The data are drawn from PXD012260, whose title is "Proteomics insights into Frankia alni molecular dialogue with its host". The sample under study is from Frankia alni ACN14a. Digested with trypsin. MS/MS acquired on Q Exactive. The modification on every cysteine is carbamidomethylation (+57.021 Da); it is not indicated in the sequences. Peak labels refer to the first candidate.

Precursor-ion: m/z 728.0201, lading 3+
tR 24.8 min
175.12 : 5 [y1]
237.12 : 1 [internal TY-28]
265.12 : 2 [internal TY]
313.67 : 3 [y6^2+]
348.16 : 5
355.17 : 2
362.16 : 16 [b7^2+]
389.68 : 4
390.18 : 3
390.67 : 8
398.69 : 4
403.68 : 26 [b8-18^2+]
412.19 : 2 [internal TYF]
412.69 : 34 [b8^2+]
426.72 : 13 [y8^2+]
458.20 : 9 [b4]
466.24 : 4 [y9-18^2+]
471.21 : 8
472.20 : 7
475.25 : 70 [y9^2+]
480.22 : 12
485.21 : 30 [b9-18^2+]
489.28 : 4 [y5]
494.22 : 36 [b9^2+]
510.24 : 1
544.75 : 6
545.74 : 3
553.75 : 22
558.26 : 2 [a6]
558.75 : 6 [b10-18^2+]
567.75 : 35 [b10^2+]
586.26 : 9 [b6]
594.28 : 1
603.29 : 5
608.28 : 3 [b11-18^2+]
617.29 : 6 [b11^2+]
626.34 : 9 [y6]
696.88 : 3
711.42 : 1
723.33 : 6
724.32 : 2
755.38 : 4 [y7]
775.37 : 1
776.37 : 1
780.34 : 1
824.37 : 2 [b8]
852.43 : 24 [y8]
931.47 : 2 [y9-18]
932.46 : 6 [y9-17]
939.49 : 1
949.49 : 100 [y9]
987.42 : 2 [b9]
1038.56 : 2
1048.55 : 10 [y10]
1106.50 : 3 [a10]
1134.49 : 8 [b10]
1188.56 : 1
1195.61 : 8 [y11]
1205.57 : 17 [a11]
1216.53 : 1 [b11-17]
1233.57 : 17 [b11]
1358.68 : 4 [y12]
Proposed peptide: DRADGAHTYFVPPEHTAAAR
Est. probability: 0.99
Elemental formula: C95H140N30O30
Backbone bonds with an ion: 12 of 19
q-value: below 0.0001
Species: Frankia alni
Residues the ladder does not order: D1-D4, G5-A6, T16-A19